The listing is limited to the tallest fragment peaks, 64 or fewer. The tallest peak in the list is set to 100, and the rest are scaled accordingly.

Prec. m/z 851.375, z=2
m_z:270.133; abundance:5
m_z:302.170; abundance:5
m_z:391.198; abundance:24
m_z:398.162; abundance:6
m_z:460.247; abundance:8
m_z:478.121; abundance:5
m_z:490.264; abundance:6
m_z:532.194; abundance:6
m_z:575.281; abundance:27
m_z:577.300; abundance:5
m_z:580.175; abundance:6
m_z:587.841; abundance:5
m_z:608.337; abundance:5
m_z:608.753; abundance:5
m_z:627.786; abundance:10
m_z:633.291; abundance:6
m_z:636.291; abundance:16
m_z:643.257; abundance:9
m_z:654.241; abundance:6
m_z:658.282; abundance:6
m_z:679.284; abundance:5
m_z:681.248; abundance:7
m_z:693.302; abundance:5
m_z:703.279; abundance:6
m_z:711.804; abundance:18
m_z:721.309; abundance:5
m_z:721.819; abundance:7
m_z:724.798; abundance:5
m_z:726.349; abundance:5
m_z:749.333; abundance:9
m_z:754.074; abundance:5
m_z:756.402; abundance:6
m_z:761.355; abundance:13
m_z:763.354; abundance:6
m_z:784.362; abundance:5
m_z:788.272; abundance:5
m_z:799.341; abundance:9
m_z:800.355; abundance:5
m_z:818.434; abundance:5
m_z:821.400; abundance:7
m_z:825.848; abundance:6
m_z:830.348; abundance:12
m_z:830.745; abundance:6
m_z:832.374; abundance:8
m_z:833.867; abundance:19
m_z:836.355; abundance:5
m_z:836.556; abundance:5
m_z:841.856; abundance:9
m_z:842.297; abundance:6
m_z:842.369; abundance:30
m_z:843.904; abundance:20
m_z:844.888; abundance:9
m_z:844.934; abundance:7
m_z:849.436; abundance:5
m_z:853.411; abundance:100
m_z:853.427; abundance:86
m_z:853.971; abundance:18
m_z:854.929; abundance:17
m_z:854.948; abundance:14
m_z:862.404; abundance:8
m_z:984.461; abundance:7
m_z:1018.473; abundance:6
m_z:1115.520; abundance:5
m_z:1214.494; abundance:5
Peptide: DNTTGVDHTWN[+0.9840]GVER (prob. 0.75)
Measured neutral mass: 1700.735 Da
Fragment annotation: y4 460.25; y5 575.28; y6 761.36; y7 862.40; b7 703.28; prec-18^2 842.37

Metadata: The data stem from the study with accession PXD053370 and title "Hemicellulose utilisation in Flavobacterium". The sample under study is from Flavobacterium sp. F52. Recorded for this sample: material: whole cells; medium: minimal A medium with glucose. The digesting enzyme was trypsin. Acquisition instrument: Orbitrap Fusion.